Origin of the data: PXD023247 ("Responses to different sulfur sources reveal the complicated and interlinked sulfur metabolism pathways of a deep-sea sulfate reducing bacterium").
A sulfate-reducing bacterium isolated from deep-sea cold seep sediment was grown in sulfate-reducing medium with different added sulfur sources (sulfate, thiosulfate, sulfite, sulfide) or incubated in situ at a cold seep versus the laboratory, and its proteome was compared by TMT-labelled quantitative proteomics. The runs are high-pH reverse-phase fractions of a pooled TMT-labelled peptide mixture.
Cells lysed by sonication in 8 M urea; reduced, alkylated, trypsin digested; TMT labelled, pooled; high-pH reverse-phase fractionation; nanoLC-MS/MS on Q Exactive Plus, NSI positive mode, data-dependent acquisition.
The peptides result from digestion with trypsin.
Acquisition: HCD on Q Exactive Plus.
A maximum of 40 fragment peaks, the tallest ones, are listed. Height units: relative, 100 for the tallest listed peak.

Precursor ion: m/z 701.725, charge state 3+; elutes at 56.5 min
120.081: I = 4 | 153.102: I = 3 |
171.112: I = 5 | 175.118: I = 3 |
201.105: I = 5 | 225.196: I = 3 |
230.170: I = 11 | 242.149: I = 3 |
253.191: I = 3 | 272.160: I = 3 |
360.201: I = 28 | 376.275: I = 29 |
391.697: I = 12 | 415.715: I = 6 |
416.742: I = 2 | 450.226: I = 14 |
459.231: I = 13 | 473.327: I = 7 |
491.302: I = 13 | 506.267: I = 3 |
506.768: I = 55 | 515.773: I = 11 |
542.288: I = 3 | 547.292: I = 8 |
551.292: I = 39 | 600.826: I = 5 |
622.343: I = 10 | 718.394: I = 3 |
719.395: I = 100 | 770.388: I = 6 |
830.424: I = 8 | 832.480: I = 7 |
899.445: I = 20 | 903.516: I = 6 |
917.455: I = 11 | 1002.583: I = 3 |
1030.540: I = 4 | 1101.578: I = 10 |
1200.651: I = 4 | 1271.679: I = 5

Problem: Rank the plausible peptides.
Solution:
- [TMT6plex]-TDTPWSLAVAIPMDK[TMT6plex] | 99%

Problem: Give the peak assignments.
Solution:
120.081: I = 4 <n/a> | 153.102: I = 3 <n/a> |
171.112: I = 5 <internal AV> | 175.118: I = 3 <n/a> |
201.105: I = 5 <n/a> | 225.196: I = 3 <n/a> |
230.170: I = 11 <whole tag> | 242.149: I = 3 <internal AVA> |
253.191: I = 3 <n/a> | 272.160: I = 3 <internal SLA> |
360.201: I = 28 <y4(2+)> | 376.275: I = 29 <y1> |
391.697: I = 12 <n/a> | 415.715: I = 6 <n/a> |
416.742: I = 2 <y5(2+)> | 450.226: I = 14 <n/a> |
459.231: I = 13 <n/a> | 473.327: I = 7 <n/a> |
491.302: I = 13 <y2> | 506.267: I = 3 <n/a> |
506.768: I = 55 <n/a> | 515.773: I = 11 <n/a> |
542.288: I = 3 <n/a> | 547.292: I = 8 <b3> |
551.292: I = 39 <n/a> | 600.826: I = 5 <n/a> |
622.343: I = 10 <y3> | 718.394: I = 3 <n/a> |
719.395: I = 100 <y4> | 770.388: I = 6 <n/a> |
830.424: I = 8 <b5> | 832.480: I = 7 <y5> |
899.445: I = 20 <b6-18> | 903.516: I = 6 <y6> |
917.455: I = 11 <b6> | 1002.583: I = 3 <y7> |
1030.540: I = 4 <b7> | 1101.578: I = 10 <b8> |
1200.651: I = 4 <b9> | 1271.679: I = 5 <b10>

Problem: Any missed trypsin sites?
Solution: No missed sites.